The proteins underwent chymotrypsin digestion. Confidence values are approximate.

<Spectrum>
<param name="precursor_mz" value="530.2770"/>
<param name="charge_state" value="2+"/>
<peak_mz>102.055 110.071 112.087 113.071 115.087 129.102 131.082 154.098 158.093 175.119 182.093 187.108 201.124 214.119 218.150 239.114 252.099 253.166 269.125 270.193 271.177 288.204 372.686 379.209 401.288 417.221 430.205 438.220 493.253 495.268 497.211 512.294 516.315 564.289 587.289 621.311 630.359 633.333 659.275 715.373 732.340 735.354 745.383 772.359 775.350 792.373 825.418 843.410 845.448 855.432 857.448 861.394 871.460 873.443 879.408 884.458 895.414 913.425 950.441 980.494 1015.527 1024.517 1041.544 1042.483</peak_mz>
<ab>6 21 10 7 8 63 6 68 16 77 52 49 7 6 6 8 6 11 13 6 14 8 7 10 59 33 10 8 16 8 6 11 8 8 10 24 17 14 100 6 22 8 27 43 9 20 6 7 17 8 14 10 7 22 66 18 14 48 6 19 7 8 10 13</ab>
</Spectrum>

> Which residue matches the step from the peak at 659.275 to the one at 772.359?
The spacing comes out at 113.084. That corresponds to leucine or isoleucine (L/I), residue mass 113.084.

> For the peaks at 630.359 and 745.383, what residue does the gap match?
The distance between the peaks is 115.024, which fits the residue mass of aspartate (D), 115.027.

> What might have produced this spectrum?
- GTRDNDLIR (confidence 90%)

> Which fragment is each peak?
- b6, 659.275
- y1, 175.119
- y3, 401.288
- b7, 772.359
- y6, 745.383
- y7-NH3, 884.458
- y5, 630.359
- y1-NH3, 158.093
- y8-NH3++, 493.253
- y2-NH3, 271.177
- b4, 430.205
- immonium R-NH3, 112.087
- y4, 516.315
- y2, 288.204
- a2, 131.082
- y2-H2O, 270.193

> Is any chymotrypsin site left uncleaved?
1, after L7.

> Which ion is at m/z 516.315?
Identity of m/z 516.315: y4 - the last 4 residues (DLIR), charge 1+.

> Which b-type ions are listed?
b4, b6 and b7.